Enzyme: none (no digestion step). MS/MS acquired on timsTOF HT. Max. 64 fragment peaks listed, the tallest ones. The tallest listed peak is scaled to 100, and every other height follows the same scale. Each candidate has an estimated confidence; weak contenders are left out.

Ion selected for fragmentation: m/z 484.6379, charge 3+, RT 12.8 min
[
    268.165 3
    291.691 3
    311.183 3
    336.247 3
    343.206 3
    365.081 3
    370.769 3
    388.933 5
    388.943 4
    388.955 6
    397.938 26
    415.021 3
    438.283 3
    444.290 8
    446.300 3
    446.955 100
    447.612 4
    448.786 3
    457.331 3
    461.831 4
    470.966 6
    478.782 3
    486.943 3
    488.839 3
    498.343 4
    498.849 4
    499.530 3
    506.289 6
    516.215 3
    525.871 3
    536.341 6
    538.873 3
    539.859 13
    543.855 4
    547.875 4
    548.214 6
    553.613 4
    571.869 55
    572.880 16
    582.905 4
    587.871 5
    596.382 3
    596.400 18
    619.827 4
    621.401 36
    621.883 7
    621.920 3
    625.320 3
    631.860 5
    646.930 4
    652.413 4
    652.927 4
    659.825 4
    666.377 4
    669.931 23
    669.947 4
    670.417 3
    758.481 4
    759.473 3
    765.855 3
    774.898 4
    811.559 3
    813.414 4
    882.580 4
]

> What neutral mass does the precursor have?
A neutral mass of 1450.892 Da follows from (m/z − 1.00728) × 3.

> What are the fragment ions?
y7: 758.481
y10++: 536.341
y11++: 571.869
y12++: 621.401
y13++: 669.931
y13+++: 446.955
b12++: 596.382
b13++: 652.927
y6-NH3: 670.417
b9-H2O++: 438.283
b12-NH3++: 587.871
internal PVA: 268.165

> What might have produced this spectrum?
* (ac)-APVAGKKAKKGILE (99%)